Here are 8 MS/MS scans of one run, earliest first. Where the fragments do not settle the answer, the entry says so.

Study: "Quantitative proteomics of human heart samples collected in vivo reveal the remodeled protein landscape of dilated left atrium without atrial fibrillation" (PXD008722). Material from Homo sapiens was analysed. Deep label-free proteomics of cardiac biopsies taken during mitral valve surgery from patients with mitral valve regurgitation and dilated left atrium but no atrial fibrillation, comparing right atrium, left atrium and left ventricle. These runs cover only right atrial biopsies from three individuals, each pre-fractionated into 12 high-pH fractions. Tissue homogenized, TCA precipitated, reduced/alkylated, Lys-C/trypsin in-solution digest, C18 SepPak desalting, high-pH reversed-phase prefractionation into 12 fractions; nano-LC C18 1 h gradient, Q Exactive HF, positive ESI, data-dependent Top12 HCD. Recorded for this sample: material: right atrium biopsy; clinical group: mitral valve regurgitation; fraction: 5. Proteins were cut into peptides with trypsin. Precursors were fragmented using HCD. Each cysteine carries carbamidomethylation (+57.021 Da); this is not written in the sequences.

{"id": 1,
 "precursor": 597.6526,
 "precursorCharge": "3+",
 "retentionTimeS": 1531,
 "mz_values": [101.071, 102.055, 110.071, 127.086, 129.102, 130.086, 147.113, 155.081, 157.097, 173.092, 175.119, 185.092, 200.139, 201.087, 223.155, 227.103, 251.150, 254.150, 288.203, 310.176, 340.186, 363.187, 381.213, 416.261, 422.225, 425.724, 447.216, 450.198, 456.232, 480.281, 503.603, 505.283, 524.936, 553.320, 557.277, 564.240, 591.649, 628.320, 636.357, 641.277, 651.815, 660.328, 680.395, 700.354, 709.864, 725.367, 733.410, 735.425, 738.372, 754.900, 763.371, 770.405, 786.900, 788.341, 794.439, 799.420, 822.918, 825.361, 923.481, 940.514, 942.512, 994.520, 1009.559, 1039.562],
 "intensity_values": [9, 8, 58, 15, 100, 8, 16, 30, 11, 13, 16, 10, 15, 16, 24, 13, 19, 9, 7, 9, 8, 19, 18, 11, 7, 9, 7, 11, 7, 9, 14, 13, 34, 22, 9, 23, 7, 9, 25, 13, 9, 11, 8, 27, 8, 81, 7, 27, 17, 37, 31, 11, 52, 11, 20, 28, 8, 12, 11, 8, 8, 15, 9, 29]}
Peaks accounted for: 129.102 (y1-H2O) | 110.071 (imm. H) | 223.155 (a2) | 251.150 (b2) | 147.113 (y1) | 130.086 (y1-NH3) | 422.225 (y4)
ID: HLFKDHAYALAVSSTK selected as M+3
Chance of being right: 35%
Alternatives: HRSLSPVPRNAEHYK, probability 15%
More than one peptide fits the precursor and some of the fragments.

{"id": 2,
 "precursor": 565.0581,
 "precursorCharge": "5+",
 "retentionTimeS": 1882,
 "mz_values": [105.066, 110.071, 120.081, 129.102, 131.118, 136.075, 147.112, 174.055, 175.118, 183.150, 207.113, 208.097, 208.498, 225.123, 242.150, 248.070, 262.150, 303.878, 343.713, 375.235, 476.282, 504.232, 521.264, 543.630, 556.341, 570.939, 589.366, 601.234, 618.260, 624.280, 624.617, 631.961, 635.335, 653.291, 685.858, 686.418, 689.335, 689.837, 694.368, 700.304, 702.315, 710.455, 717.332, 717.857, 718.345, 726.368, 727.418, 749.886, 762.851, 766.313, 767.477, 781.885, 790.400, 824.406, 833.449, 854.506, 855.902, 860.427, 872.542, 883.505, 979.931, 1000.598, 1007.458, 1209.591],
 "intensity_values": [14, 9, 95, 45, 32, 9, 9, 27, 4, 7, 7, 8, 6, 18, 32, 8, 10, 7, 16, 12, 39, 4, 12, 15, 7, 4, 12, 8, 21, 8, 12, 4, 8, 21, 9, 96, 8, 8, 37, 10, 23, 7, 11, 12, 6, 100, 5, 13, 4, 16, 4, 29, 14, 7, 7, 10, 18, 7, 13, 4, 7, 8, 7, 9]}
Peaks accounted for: 120.081 (imm. F) | 129.102 (y1-H2O) | 702.315 (y17 3+) | 653.291 (y16 3+) | 618.260 (b5) | 855.902 (y14 2+) | 624.617 (y15 3+ isotope) | 717.332 (b6) | 700.304 (b6-NH3) | 110.071 (imm. H) | 136.075 (imm. Y) | 147.112 (y1) | 624.280 (y15 3+) | 689.837 (y11 2+ isotope) | 601.234 (b5-NH3) | 689.335 (y11 2+) | 762.851 (y12 2+) | 570.939 (y14 3+)
ID: W[Trp->Kynurenin]QQGNVFSCSVM[Oxidation]HEALHNHYTQK
Chance of being right: 40%
Alternatives: none

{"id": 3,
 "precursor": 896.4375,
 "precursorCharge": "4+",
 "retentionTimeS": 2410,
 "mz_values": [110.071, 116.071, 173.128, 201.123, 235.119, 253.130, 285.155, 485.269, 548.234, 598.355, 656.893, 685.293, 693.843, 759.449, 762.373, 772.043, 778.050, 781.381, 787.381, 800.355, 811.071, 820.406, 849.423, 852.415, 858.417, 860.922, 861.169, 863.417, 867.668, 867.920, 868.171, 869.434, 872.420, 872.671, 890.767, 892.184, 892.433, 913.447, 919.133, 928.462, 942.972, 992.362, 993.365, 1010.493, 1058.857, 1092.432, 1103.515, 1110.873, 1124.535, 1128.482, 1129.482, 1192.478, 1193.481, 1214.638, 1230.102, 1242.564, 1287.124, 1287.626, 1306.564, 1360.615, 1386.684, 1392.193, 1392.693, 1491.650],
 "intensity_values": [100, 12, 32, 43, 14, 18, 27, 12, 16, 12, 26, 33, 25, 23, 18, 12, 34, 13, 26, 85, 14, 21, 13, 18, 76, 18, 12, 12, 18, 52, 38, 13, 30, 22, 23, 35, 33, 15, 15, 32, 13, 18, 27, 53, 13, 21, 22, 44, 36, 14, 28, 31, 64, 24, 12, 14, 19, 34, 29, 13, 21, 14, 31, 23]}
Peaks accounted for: 110.071 (imm. H) | 800.355 (y7) | 858.417 (b22 3+) | 1010.493 (y9) | 1110.873 (b29 3+) | 868.171 (y30 4+) | 1124.535 (y10) | 892.184 (parent-NH3 4+) | 1287.626 (b22 2+ isotope) | 892.433 (parent-NH3 4+ isotope) | 685.293 (y6-H2O) | 928.462 (b24 3+) | 1392.693 (b24 2+ isotope) | 787.381 (b20 3+) | 693.843 (b12 2+) | 1214.638 (b10) | 759.449 (b6) | 890.767 (b23 3+) | 1103.515 (b19-NH3 2+) | 1386.684 (b12) | 820.406 (b21 3+) | 1287.124 (b22 2+) | 860.922 (b15-NH3 2+) | 253.130 (y2) | 762.373 (b13 2+) | 548.234 (internal PTGYE) | 913.447 (y8) | 235.119 (y2-H2O) | 1392.193 (b24 2+) | 1242.564 (y22 2+) | 869.434 (b15 2+) | 942.972 (b16 2+) | 1230.102 (b21 2+) | 116.071 (y1)
ID: IRTKPYPWGDGN[Deamidated]HTLFHNSHVNPLPTGYEHP
Chance of being right: 95%
Alternatives: none
Calculated monoisotopic mass: 3581.7229 Da

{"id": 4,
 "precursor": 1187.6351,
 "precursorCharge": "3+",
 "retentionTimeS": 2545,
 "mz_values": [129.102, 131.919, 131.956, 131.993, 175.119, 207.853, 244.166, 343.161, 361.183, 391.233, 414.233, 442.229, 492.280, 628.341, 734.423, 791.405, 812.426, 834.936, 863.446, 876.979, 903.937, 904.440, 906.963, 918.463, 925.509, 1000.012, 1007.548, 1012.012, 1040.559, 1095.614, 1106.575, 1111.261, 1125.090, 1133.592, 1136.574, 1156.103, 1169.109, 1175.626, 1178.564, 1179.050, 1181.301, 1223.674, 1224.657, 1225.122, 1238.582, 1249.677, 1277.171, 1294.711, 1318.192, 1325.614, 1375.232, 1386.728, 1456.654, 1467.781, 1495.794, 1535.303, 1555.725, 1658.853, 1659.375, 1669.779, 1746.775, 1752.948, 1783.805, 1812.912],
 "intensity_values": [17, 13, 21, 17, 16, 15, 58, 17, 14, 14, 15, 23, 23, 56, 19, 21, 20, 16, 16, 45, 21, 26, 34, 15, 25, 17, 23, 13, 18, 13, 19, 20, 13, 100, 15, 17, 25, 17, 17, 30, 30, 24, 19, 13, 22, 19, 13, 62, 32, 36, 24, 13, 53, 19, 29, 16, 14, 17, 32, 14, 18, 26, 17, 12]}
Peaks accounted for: 1133.592 (y23 2+) | 1294.711 (b14) | 244.166 (y2) | 906.963 (y18 2+) | 1318.192 (y27 2+) | 1181.301 (parent-H2O 3+) | 1495.794 (y31 2+) | 1169.109 (y24 2+) | 925.509 (b10) | 1223.674 (b13) | 1007.548 (y10) | 442.229 (b5) | 492.280 (y4) | 812.426 (b9) | 1111.261 (y35 3+) | 1249.677 (y12) | 1658.853 (b35 2+) | 1156.103 (b25 2+) | 129.102 (y1-H2O) | 1000.012 (y20 2+) | 343.161 (b4) | 863.446 (y17 2+) | 834.936 (y16 2+) | 414.233 (a5) | 391.233 (y3) | 1277.171 (b27 2+) | 1386.728 (y13) | 1095.614 (b12) | 1812.912 (y18)
ID: VEGGVKGGQIGLQAPGLSVSGPQGHLESGSGKVTFPK selected as M+1
Chance of being right: 99%
Alternatives: none
Calculated monoisotopic mass: 3558.8794 Da

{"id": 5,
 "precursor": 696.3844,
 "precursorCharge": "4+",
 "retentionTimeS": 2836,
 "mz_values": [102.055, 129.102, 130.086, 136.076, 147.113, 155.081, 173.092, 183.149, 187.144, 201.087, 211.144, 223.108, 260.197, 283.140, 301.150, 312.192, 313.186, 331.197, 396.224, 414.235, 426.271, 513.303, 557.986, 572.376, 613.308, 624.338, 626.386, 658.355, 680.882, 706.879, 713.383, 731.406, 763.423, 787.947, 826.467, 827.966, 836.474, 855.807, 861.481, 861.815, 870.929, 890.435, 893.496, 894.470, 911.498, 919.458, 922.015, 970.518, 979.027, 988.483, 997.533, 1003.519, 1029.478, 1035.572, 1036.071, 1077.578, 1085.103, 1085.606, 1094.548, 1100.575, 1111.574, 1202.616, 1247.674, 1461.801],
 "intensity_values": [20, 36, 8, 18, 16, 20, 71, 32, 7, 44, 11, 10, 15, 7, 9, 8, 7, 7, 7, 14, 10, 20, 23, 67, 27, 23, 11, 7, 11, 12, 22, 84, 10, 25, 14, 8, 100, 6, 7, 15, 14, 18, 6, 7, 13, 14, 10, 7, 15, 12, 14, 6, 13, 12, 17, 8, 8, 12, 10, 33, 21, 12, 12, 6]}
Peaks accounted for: 731.406 (y14 2+) | 129.102 (y1-H2O) | 624.338 (y12 2+) | 713.383 (b19 3+) | 136.076 (imm. Y) | 147.113 (y1) | 260.197 (y2) | 911.498 (y9-NH3) | 1247.674 (y12) | 1035.572 (b9) | 680.882 (y13 2+) | 130.086 (y1-NH3) | 1461.801 (y14)
ID: HLPPRTIGYPWTLVYGTGKHGTSLK selected as M+3
Chance of being right: 90%
Alternatives: none
Calculated monoisotopic mass: 2778.4970 Da

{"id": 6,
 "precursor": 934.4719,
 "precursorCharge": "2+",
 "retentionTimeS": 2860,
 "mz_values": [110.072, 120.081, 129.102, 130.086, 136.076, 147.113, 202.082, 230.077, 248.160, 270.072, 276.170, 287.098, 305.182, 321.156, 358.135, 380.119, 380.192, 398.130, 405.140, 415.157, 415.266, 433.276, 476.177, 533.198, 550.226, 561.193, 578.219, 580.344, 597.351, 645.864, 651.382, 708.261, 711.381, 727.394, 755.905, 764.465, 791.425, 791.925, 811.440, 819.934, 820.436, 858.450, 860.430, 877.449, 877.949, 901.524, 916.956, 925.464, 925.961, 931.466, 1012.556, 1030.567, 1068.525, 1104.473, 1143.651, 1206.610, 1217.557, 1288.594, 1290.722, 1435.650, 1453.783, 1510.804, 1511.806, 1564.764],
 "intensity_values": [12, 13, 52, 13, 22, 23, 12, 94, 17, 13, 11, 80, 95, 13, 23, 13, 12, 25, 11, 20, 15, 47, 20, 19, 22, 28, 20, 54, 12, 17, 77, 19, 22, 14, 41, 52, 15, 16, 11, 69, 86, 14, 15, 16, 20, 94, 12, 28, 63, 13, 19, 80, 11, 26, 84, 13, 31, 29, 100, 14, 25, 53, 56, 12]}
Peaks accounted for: 1290.722 (y11) | 305.182 (y3) | 901.524 (y8) | 230.077 (b2) | 820.436 (y15 2+ isotope) | 1143.651 (y10) | 1030.567 (y9) | 287.098 (b3) | 651.382 (y6) | 819.934 (y15 2+) | 925.961 (parent-NH3 2+) | 1511.806 (y13 isotope) | 580.344 (y5) | 1510.804 (y13) | 764.465 (y7) | 129.102 (y1-H2O) | 433.276 (y4) | 755.905 (y13 2+) | 1217.557 (b11) | 1288.594 (b12) | 925.464 (parent-H2O 2+) | 561.193 (b6-NH3) | 1104.473 (b10) | 398.130 (b5-NH3) | 1453.783 (y12) | 147.113 (y1) | 358.135 (b4) | 136.076 (imm. Y) | 550.226 (a6) | 578.219 (b6) | 877.949 (y16 2+ isotope) | 415.157 (b5) | 1012.556 (y9-H2O) | 708.261 (b7-NH3) | 645.864 (y11 2+) | 248.160 (y2) | 791.925 (y14 2+ isotope) | 877.449 (y16 2+) | 791.425 (y14 2+) | 415.266 (y4-H2O) | 1435.650 (b13) | 727.394 (y12 2+) | 130.086 (y1-NH3) | 270.072 (b3-NH3) | 120.081 (imm. F) | 110.072 (imm. H) | 202.082 (a2) | 380.192 (internal LEH) | 276.170 (internal FK)
ID: NN[Deamidated]GAGYFLEHLAFKGTK
Chance of being right: 98%
Alternatives: none
Calculated monoisotopic mass: 1866.9264 Da

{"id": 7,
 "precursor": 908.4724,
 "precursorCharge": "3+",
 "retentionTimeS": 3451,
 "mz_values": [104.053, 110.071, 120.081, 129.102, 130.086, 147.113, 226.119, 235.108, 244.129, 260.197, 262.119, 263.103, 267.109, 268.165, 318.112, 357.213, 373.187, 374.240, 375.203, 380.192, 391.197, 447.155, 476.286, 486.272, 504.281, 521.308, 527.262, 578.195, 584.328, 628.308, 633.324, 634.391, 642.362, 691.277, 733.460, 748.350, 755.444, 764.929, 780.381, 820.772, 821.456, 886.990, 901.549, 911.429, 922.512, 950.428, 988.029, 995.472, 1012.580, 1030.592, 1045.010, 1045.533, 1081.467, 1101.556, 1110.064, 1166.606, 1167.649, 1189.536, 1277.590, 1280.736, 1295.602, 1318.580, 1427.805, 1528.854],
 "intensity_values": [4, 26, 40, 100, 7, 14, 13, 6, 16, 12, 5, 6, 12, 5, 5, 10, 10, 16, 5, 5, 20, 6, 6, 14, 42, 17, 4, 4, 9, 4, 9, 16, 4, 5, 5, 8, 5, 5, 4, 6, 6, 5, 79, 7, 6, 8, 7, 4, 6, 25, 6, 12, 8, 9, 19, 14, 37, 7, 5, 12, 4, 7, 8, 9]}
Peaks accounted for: 129.102 (y1-H2O) | 901.549 (y8) | 504.281 (b4) | 120.081 (imm. F) | 1167.649 (y10) | 110.071 (imm. H) | 1030.592 (y9) | 391.197 (b3) | 1110.064 (y19 2+) | 521.308 (y4) | 374.240 (y3) | 244.129 (b4-NH3 2+) | 634.391 (y5) | 1166.606 (y20 2+) | 486.272 (b4-H2O) | 147.113 (y1) | 260.197 (y2) | 267.109 (internal HE) | 1280.736 (y11) | 373.187 (b3-H2O) | 357.213 (y3-NH3) | 584.328 (y10 2+) | 633.324 (b5) | 1528.854 (y13) | 1101.556 (b19 2+) | 1081.467 (b9) | 950.428 (b8) | 1427.805 (y12) | 748.350 (b6) | 988.029 (y17 2+) | 130.086 (y1-NH3) | 911.429 (b15 2+) | 922.512 (y16 2+) | 263.103 (b2) | 447.155 (internal EDMA) | 1012.580 (y9-H2O) | 820.772 (y21 3+) | 235.108 (a2) | 1045.010 (b18 2+) | 476.286 (a4) | 375.203 (internal LFN) | 318.112 (internal DMA) | 733.460 (y6) | 268.165 (internal PAV) | 262.119 (internal FN) | 764.929 (y13 2+) | 380.192 (internal LHE) | 1277.590 (b11-H2O) | 886.990 (y15 2+) | 1295.602 (b11) | 104.053 (imm. M) | 642.362 (internal PAVLFN) | 995.472 (b17 2+) | 527.262 (internal FLHE)
ID: FDKIEDMAMLTFLHEPAVLFNLK selected as M+1
Chance of being right: 99%
Alternatives: none
Calculated monoisotopic mass: 2721.3910 Da

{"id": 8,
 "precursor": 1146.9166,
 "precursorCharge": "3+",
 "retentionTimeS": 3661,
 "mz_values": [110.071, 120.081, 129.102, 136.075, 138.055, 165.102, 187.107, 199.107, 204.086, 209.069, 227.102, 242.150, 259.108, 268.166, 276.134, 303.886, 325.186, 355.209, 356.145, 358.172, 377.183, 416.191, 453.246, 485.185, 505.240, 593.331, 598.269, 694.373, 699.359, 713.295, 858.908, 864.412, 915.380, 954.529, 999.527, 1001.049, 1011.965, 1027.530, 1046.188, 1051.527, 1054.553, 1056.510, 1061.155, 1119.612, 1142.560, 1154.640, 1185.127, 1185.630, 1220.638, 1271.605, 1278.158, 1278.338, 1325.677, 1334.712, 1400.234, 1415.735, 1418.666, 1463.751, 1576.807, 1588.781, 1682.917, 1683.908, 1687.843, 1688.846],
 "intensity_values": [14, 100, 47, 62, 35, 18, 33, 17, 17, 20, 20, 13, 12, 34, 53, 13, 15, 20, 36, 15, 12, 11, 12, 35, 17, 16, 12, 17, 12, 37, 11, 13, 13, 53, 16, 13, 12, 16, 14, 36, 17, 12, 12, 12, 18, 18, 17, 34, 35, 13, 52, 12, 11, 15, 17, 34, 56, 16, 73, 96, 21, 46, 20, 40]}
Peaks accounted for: 120.081 (imm. F) | 1576.807 (y28 2+) | 954.529 (y8) | 1278.158 (y23 2+) | 129.102 (y1-H2O) | 1683.908 (y15 isotope) | 713.295 (internal PEEELD) | 1051.527 (y28 3+) | 356.145 (internal PEE) | 485.185 (internal PEEE) | 1220.638 (y22 2+) | 1415.735 (y12) | 268.166 (b3-H2O) | 1185.630 (y21 2+ isotope) | 187.107 (b2) | 1682.917 (y15) | 1154.640 (y10) | 1142.560 (b21 2+) | 1185.127 (y21 2+) | 1054.553 (y19-NH3 2+) | 694.373 (y6) | 1463.751 (y26 2+) | 593.331 (y5) | 325.186 (internal PIN) | 1334.712 (y24 2+) | 598.269 (internal PEEEL) | 1119.612 (y20 2+) | 1325.677 (y24-H2O 2+)
ID: VSVPEEELDAMLQEGKGPINFTVFLTLFGEK selected as M+1
Chance of being right: 90%
Alternatives: none
Calculated monoisotopic mass: 3436.7476 Da